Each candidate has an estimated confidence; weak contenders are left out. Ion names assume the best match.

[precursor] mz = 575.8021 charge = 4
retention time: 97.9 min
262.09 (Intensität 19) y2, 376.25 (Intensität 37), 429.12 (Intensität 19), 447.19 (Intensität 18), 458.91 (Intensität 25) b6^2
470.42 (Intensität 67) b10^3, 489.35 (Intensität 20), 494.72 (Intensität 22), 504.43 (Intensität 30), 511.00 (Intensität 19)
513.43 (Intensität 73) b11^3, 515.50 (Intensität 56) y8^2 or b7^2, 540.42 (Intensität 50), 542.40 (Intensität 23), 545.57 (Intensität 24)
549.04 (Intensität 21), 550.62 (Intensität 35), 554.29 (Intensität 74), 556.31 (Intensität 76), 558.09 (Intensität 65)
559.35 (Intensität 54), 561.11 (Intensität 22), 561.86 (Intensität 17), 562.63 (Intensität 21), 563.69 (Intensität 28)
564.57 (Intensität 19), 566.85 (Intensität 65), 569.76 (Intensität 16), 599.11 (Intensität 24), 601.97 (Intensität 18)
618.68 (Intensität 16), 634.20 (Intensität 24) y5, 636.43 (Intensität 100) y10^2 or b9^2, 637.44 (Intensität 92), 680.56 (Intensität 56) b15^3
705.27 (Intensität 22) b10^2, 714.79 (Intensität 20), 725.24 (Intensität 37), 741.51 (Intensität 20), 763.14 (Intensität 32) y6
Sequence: [+229.1629]-RAFLQAILEHEEQDESR, 0.40 / another sequence or form, 0.60
Observed mass: 2299.179 Da

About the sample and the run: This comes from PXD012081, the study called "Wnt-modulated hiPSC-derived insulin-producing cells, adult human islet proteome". Sample from Homo sapiens. The study tests whether modulating Wnt signalling (WNT3A, WNT4, WNT5A, WNT5B, WNT5A plus WNT5B, or the tankyrase inhibitor G007-LK) helps hiPSC-derived stage 7 insulin-producing cells mature toward adult human islets. Cells from three hiPSC lines at stages S6, S7 day 7, S7 day 14 and Wnt-modulated S7 cells, together with pooled adult human islets, were compared by TMT 11-plex global proteomics. Each LC-MS run is one basic-pH fraction of a multiplexed pool, so each run holds all conditions. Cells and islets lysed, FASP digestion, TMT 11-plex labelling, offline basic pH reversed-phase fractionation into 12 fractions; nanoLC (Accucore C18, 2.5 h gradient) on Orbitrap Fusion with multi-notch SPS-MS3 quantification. Recorded for this sample: run type: fraction series; material: hiPSC-derived pancreatic endocrine cells and adult pancreatic islets (mixed in TMT pool); extract: basic pH reversed-phase peptide fraction. Peptides were generated by digestion with trypsin. The measurements used Orbitrap Fusion as the mass spectrometer and CID for fragmentation. Low-resolution MS/MS; allow 0.5 m/z on fragment masses.